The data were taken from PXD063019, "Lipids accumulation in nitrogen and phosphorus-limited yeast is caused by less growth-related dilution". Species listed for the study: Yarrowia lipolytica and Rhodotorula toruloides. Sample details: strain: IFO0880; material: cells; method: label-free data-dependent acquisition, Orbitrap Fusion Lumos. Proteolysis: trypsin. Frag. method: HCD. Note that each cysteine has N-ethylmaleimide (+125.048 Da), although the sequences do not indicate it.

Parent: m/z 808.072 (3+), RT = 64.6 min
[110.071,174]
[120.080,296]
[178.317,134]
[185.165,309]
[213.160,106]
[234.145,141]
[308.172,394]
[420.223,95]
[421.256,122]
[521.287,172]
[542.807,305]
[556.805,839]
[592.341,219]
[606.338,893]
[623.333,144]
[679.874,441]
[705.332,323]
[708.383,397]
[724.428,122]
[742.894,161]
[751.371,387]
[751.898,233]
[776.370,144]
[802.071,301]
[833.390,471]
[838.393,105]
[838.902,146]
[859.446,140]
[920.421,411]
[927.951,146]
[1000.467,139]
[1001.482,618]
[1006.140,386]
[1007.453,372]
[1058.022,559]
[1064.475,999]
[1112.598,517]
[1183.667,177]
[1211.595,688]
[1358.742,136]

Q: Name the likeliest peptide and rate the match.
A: LGHLFRPSGFVFGSSGAGNNWSK
Probability correct: 99%

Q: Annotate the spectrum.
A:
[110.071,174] H immonium
[120.080,296] F immonium
[178.317,134] n/a
[185.165,309] n/a
[213.160,106] n/a
[234.145,141] y2
[308.172,394] b3
[420.223,95] y3
[421.256,122] b4
[521.287,172] n/a
[542.807,305] n/a
[556.805,839] b10++
[592.341,219] n/a
[606.338,893] b11++
[623.333,144] n/a
[679.874,441] b12++
[705.332,323] y6
[708.383,397] b13++
[724.428,122] b6
[742.894,161] b14-H2O++
[751.371,387] y21+++
[751.898,233] b14++
[776.370,144] y7
[802.071,301] prec-H2O+++
[833.390,471] y8
[838.393,105] n/a
[838.902,146] n/a
[859.446,140] b17++
[920.421,411] y9
[927.951,146] y18++
[1000.467,139] n/a
[1001.482,618] y19++
[1006.140,386] n/a
[1007.453,372] y10
[1058.022,559] y20++
[1064.475,999] y11
[1112.598,517] b10
[1183.667,177] n/a
[1211.595,688] n/a
[1358.742,136] b12